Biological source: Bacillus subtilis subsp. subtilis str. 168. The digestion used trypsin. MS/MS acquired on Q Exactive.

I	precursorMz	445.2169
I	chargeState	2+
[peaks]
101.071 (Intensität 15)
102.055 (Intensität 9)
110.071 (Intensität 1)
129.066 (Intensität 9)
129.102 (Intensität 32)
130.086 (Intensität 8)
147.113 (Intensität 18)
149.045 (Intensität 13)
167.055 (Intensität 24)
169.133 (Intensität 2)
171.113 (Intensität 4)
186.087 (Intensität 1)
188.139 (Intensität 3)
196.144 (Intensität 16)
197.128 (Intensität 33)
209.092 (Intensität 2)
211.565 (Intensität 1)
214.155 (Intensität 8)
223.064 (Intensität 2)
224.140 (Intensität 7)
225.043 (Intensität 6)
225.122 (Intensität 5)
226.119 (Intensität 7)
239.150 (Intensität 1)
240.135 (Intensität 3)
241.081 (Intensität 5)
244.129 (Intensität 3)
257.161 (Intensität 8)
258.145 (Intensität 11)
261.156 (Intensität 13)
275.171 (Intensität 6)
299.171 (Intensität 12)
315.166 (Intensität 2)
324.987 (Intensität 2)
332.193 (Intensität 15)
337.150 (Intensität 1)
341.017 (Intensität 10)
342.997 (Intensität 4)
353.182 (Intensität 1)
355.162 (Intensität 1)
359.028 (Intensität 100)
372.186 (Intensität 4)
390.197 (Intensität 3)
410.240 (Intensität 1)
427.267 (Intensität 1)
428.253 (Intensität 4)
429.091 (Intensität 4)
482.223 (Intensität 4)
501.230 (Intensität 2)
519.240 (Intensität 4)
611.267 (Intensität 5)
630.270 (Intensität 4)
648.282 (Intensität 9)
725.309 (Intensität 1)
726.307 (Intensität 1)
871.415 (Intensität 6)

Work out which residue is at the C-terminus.
K, that is, lysine.

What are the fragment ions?
ion	m/z
y1 +K	147.113
y2 +N	261.156
y3 +E	390.197
y4 +E	519.240
y5 +E	648.282
y1-H2O	129.102
y1-NH3	130.086
y2-NH3	244.129
y3-H2O	372.186
y4-H2O	501.230
y5-H2O	630.270
b2-H2O	224.140
b2-NH3	225.122
b3-H2O	353.182
b4-H2O	482.223
b5-H2O	611.267
b6-H2O	725.309
a1	101.071
a2	214.155
immonium E	102.055

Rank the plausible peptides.
1. QIEEENK | almost certain

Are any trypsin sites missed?
Missed sites: 0.

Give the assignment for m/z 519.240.
The ion at m/z 519.240 is y4, corresponding to the last 4 residues (EENK), charge 1+.

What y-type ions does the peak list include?
y1, y2, y3, y4 and y5.

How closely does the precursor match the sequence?
With a calculated m/z of 445.2167, the error comes to +0.4 ppm.